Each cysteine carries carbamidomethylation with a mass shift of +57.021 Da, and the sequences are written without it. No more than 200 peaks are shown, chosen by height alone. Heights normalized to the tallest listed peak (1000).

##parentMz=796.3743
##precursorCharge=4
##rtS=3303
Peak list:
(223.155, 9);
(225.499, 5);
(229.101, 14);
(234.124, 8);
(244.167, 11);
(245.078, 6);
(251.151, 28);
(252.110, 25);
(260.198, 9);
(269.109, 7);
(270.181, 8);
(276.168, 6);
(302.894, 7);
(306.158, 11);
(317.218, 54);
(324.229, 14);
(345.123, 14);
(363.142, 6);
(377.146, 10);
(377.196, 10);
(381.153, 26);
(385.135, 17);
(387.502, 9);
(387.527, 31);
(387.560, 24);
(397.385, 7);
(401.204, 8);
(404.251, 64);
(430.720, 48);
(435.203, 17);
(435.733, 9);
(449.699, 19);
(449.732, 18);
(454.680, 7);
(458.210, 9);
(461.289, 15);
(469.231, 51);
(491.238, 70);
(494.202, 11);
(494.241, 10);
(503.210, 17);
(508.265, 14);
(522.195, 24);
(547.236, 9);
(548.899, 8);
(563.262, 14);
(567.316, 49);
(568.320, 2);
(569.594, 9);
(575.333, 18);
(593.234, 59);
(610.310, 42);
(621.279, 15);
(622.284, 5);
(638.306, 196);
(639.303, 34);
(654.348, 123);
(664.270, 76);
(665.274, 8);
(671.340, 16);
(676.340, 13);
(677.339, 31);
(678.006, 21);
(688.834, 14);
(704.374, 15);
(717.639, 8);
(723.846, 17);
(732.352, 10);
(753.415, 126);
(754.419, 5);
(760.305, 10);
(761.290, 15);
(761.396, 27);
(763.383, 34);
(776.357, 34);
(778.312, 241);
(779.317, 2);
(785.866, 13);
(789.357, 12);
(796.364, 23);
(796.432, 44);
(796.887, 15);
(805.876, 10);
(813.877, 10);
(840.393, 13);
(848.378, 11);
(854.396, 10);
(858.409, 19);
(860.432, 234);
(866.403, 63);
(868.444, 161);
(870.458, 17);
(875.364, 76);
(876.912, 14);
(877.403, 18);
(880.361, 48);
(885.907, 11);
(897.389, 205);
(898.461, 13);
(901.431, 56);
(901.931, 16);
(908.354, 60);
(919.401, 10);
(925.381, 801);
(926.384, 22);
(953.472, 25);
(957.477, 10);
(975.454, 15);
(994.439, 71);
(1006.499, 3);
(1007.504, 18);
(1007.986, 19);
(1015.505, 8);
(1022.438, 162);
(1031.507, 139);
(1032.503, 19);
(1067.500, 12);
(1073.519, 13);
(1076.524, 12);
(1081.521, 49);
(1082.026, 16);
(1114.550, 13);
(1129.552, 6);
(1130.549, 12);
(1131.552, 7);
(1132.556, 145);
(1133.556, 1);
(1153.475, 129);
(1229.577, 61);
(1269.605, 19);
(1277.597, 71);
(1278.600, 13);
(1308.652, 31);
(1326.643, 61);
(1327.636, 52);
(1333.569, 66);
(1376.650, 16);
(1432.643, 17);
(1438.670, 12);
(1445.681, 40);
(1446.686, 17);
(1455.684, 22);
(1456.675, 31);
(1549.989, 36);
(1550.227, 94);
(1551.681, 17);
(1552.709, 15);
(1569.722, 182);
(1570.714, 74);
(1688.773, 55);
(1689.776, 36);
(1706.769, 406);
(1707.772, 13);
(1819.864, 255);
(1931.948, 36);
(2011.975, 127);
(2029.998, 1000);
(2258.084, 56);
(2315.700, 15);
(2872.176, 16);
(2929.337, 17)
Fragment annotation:
y18	2029.998
b9	925.381
y15	1706.769
y16	1819.864
b8	778.312
a9	897.389
internal PHAANF	638.306
y14	1569.722
b10	1022.438
y8	868.444
y10	1132.556
y9	1031.507
b11	1153.475
y18-H2O	2011.975
y7	753.415
y6	654.348
b7	664.270
y14+i	1570.714
a10	994.439
internal PHAAN	491.238
y4	404.251
y12	1326.643
b9-NH3	908.354
b6	593.234
y16-H2O²⁺	901.431
y20	2258.084
y15-H2O	1688.773
y3	317.218
y12+i	1327.636
y5	567.316
y15-H2O+i	1689.776
y14-H2O²⁺	776.357
y18³⁺	677.339
internal IH	251.151
internal HNE	381.153
internal HN	252.110
b5	522.195
b9+i	926.384
y13	1455.684
y11	1269.605
y9+i	1032.503
internal PIIHN	575.333
b4	385.135
b10-NH3²⁺	503.210
y16-H2O²⁺+i	901.931
internal PIIH	461.289
b8-NH3	761.290
internal PIIHNE	704.374
internal PM	229.101
internal PII	324.229
y15+i	1707.772
y10-H2O	1114.550
a5	494.202
internal PHA	306.158
b8-H2O	760.305
internal PHAA	377.196
internal IH-CO	223.155
y2	260.198
y15³⁺	569.594
b7+i	665.274
y18²⁺	1015.505
b9-NH3²⁺	454.680
internal HNE-H2O	363.142
y20²⁺	1129.552
y7+i	754.419
y18-H2O²⁺	1006.499
y5+i	568.320
b8+i	779.317
y10+i	1133.556
Putative peptide: N(+0.98)GDPHAANFPMPIIHNEGHTYDVSYSGLK
Assignment confidence: highly likely, 90%
Mass error: +3.7 ppm
Share of listed intensity explained: 73%
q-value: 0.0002
Protein: tRNA N6-adenosine threonylcarbamoyltransferase (tsaD, A0A0B7GW34)
Protein positions: 188-216
Observed mass: 3181.468 Da

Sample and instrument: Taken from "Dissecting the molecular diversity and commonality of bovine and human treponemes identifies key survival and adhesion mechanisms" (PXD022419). The peptides result from digestion with trypsin. Data acquired on Q Exactive.